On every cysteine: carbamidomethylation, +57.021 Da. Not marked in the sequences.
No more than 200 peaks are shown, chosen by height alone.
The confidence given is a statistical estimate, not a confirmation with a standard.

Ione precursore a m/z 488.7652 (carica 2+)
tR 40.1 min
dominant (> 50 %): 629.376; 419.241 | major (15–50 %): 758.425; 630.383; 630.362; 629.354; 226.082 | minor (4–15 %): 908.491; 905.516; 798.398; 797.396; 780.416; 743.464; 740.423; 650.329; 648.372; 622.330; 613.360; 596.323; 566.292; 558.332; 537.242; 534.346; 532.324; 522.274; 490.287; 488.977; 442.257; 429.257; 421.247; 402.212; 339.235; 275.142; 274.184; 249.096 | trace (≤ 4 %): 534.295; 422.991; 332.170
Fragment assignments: 402.212 y3-NH3, 419.241 y3, 532.324 y4, 629.376 y5, 630.383 y5 isotope, 740.423 y6-H2O, 758.425 y6
Sequence: AFEPLPFR
Confidence: high
Calculated mass: 975.5178 Da
Mass error: -2.0 ppm
Share of listed intensity explained: 51%
Backbone bonds with an ion: 4 of 7
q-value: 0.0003
Observed mass: 975.516 Da

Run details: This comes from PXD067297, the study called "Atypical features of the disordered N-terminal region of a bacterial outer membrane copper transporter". The sample analysed here came from Caulobacter vibrioides NA1000. Experimental condition: strain: NA1000; medium: PYE. Proteins were proteolysed with trypsin. Spectra were acquired on timsTOF Pro.